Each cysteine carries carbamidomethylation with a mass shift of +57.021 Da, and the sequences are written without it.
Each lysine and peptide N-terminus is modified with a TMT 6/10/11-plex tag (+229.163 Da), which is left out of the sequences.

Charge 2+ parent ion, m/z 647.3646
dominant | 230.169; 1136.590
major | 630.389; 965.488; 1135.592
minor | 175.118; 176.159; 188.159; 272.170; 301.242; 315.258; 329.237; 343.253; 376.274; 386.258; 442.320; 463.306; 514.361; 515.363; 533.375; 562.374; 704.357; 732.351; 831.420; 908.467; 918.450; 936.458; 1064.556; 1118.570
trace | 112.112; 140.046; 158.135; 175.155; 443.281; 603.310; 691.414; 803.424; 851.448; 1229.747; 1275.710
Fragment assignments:
376.274 y1 +K
463.306 y2 +S
562.374 y3 +V
691.414 y4 +E
851.448 y5 +C
908.467 y6 +G
965.488 y7 +G
329.237 b1 +V
386.258 b2 +G
443.281 b3 +G
603.310 b4 +C
732.351 b5 +E
831.420 b6 +V
918.450 b7 +S
301.242 a1
704.357 a5
803.424 a6
230.169 whole tag
Call: VGGCEVSK (confidence 99%)
Bonds covered: 7 of 7
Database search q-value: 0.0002
Measured neutral mass: 1292.715 Da
Residues whose order the peaks leave open: none

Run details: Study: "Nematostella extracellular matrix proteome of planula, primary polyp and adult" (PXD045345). Sampled organism(s): Nematostella vectensis. The sample: material: decellularized mesoglea (extracellular matrix). Proteolysis was carried out with trypsin. The mass spectrometer used for acquisition was Q Exactive.